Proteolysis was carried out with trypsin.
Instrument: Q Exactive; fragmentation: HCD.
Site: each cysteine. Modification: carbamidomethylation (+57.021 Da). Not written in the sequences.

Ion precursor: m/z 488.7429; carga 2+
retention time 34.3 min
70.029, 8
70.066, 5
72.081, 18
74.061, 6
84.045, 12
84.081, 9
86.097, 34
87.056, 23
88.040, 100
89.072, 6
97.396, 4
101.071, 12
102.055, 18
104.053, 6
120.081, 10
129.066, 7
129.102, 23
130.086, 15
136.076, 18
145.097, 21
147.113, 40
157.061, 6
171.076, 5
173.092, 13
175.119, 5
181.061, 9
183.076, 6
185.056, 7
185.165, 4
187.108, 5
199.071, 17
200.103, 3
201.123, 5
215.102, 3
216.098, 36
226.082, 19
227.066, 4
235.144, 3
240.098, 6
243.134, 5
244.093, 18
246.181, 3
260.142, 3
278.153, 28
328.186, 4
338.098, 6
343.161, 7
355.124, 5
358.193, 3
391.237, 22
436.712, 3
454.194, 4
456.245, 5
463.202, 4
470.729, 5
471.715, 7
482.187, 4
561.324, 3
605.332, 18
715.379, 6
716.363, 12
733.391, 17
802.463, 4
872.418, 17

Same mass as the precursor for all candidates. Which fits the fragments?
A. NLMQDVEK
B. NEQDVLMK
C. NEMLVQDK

Option B, NEQDVLMK. b and y ions with a match: 1 for A, 6 for B and 3 for C.

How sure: firm
Peak annotations: [(147.113, "y1"), (278.153, "y2"), (391.237, "y3"), (605.332, "y5"), (733.391, "y6"), (244.093, "b2"), (129.102, "y1-H2O"), (130.086, "y1-NH3"), (260.142, "y2-H2O"), (715.379, "y6-H2O"), (716.363, "y6-NH3"), (358.193, "y6-H2O^2"), (226.082, "b2-H2O"), (227.066, "b2-NH3"), (355.124, "b3-NH3"), (87.056, "a1"), (216.098, "a2"), (187.108, "internal-DV-CO"), (215.102, "internal-DV"), (328.186, "internal-DVL"), (343.161, "internal-QDV"), (456.245, "internal-QDVL"), (72.081, "imm V"), (84.045, "imm E-H2O"), (84.081, "imm K-NH3"), (86.097, "imm L/I"), (88.040, "imm D"), (101.071, "imm Q"), (102.055, "imm E"), (104.053, "imm M")]